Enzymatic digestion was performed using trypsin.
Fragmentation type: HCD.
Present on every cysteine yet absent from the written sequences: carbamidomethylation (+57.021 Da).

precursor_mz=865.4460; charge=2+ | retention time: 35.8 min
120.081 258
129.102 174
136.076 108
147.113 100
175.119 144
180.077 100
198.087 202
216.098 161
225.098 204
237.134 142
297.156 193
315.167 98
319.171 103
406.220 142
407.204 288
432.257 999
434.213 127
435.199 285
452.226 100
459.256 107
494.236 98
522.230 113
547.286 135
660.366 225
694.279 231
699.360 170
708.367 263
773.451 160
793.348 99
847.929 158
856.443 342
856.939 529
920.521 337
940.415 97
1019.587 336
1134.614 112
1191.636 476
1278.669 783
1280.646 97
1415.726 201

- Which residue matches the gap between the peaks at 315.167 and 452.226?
  The residue mass of histidine (H) is 137.059, which matches the gap of 137.059.

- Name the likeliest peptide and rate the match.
  QSVHSGDVFILDLGSR, probability 0.99

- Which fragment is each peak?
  {"175.119": "y1", "319.171": "y3", "432.257": "y4", "547.286": "y5", "660.366": "y6", "773.451": "y7", "920.521": "y8", "1019.587": "y9", "1134.614": "y10", "1191.636": "y11", "1278.669": "y12", "1415.726": "y13", "708.367": "y13^2+", "216.098": "b2", "315.167": "b3", "452.226": "b4", "699.360": "y13-H2O^2+", "198.087": "b2-H2O", "297.156": "b3-H2O", "434.213": "b4-H2O", "435.199": "b4-NH3", "522.230": "b5-NH3", "694.279": "b7-NH3", "793.348": "b8-NH3", "940.415": "b9-NH3", "856.443": "parent-H2O^2+", "856.939": "parent-NH3^2+", "225.098": "internal HS", "237.134": "internal VH", "120.081": "immonium F"}

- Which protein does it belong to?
  Actin modulator protein (EmuJ_000882500, A0A068Y8T5), residues 232 to 247; it is shared, with other genes numbering 1.

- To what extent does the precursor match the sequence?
  The theoretical value, m/z 865.4470, yields a relative error of -1.2 ppm.